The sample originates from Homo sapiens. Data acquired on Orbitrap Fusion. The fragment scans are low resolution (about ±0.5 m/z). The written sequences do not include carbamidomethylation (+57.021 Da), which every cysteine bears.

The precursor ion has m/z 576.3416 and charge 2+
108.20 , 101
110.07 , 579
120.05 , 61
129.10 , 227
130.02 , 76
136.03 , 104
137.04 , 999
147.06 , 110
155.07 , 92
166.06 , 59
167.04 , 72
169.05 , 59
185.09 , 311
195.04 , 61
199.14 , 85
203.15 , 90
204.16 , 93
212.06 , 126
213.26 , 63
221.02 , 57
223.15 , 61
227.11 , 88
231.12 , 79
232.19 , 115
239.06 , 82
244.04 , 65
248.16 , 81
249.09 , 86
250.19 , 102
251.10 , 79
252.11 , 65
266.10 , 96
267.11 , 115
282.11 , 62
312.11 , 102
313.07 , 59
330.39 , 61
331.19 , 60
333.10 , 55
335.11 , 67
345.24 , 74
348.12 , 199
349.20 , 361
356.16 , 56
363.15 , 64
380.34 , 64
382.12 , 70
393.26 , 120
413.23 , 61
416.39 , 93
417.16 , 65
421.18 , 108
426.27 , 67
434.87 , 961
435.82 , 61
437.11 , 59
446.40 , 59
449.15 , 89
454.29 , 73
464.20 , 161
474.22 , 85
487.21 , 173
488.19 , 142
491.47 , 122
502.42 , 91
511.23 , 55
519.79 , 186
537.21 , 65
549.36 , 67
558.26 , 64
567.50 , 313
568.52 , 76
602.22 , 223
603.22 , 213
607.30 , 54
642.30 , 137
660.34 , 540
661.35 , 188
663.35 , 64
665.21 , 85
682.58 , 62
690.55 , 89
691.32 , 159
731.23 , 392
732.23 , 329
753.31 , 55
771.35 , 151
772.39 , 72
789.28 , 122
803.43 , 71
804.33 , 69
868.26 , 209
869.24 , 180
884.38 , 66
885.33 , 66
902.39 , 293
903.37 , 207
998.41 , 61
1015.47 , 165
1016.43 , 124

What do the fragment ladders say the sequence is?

The uncharged mass of the precursor at m/z 576.3416 (2+) is 1150.669 Da.

y series, read from the C-terminus, starting from water plus a proton (19.018):
y? 155.07: +136.05 = an unread stretch
y? 212.06: +56.99 = G
y? 349.20: +137.14 = H
y? 464.20: +115.00 = D
y? 660.34: +196.14 = maybe P + V; order not shown
y? 789.28: +128.94 = E
y? 902.39: +113.11 = L/I
y? 1015.47: +113.08 = L/I
Delta (MH+ - last y): 136.21 = an unread stretch

b series read N-terminus first; origin at a proton (1.007):
b? 250.19: +249.18 = an unread stretch
b? 803.43: +553.24 = an unread stretch
From the last b ion up to MH+ less water: 330.24 = an unread stretch

What the steps support is [136.21]LLE[196.14]DHG[136.05]; they leave the rest open. Each L may be isoleucine.

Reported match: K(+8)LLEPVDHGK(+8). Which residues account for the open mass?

Gap 136.21 -> K(+8) (136.109)
Gap 196.14 -> PV (196.121)
Gap 136.05 -> K(+8) (136.109)
Whole peptide: calculated 1150.668 Da, measured 1150.669.

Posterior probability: 0.99
Peak assignments: 110.07 imm(H), 137.04 y_1-H2O, 155.07 y_1, 195.04 y_2-NH3, 212.06 y_2, 232.19 b_2-H2O, 250.19 b_2, 282.11 y_5++, 345.24 b_3-H2O, 349.20 y_3, 464.20 y_4, 474.22 b_4-H2O, 567.50 p-H2O++, 642.30 y_6-H2O, 660.34 y_6, 661.35 y_6 isotope, 771.35 y_7-H2O, 789.28 y_7, 803.43 b_7, 884.38 y_8-H2O, 902.39 y_8, 903.37 y_8 isotope, 998.41 y_9-NH3, 1015.47 y_9, 1016.43 y_9 isotope